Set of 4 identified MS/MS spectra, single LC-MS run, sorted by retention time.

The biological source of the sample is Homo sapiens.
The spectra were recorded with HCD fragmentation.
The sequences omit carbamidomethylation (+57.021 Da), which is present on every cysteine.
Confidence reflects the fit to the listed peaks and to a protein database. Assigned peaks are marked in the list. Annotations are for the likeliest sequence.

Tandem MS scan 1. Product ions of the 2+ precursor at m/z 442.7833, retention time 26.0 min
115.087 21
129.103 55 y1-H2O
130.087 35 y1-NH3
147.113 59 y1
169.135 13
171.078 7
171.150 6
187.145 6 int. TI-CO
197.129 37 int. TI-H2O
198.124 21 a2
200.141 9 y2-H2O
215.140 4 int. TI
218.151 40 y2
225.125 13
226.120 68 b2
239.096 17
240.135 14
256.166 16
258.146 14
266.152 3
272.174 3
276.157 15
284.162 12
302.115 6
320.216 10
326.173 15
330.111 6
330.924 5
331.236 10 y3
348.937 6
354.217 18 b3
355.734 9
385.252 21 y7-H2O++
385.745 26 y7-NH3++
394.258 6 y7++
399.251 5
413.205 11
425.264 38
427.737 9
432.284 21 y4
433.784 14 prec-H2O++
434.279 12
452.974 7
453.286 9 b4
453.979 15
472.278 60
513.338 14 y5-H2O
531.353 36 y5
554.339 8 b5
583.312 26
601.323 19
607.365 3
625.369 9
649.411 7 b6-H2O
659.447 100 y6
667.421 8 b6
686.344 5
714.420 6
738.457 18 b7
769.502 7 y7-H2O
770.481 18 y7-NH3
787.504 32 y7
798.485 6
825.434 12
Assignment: PQKVTIAK - secure, 99%
Error: +3.3 ppm
Bond coverage: 7 of 7
Organism: Homo sapiens
Observed mass: 883.552 Da

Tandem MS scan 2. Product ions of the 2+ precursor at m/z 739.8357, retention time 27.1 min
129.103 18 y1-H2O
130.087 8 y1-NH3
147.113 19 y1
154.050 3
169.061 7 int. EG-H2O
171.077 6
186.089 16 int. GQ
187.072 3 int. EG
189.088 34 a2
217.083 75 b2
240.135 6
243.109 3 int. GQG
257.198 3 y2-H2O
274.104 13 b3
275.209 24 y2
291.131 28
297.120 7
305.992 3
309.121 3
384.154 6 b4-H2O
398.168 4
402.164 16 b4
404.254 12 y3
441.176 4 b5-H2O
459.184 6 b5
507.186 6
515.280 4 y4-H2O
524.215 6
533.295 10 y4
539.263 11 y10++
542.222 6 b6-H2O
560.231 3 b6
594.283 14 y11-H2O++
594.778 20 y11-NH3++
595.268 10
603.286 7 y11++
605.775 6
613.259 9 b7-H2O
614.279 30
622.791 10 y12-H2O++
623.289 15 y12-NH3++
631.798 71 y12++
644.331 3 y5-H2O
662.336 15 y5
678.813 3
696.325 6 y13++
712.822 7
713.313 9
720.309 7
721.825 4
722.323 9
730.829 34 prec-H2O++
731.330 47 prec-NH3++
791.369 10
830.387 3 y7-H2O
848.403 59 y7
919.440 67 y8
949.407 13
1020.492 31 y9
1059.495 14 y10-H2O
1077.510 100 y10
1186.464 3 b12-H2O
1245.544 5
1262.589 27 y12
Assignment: SEGQGTAGEEEEKK - secure, 99%
Error: +2.4 ppm
Bond coverage: 12 of 13
Organism: Homo sapiens
Observed mass: 1477.657 Da

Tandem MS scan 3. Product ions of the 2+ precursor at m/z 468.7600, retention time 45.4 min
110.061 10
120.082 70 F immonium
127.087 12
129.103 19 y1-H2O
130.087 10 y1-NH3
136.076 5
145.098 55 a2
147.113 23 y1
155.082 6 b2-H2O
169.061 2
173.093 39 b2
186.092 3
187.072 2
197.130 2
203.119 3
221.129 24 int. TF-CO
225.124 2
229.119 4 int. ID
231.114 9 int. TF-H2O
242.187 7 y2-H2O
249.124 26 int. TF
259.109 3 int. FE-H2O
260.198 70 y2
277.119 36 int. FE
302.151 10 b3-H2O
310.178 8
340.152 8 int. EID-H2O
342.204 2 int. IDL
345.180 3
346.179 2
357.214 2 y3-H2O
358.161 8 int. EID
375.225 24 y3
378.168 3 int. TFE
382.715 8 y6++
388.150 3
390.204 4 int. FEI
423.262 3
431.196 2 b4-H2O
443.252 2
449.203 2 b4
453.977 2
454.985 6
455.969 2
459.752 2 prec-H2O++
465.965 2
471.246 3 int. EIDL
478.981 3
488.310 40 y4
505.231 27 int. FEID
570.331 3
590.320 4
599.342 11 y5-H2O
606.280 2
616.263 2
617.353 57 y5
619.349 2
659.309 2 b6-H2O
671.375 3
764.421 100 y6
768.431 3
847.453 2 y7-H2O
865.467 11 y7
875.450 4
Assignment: ATFEIDLK - probable, 90%
Error: +9.7 ppm
Bond coverage: 7 of 7
Organism: Homo sapiens
Observed mass: 935.505 Da

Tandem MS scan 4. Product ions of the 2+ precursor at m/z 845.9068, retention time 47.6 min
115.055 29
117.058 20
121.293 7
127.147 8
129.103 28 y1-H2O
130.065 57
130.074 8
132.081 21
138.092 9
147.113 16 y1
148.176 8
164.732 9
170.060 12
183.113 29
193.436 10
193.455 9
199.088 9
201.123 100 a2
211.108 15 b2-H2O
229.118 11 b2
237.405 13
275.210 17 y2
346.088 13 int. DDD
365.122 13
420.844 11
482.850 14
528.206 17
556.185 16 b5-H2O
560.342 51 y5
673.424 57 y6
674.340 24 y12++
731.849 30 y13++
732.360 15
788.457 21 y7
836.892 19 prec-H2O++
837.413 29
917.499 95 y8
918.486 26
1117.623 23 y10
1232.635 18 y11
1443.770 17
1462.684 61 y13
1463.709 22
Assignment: EVDDDSIEDLGEVKK - secure, 99%
Error: +2.7 ppm
Bond coverage: 10 of 14
Organism: Homo sapiens
Observed mass: 1689.799 Da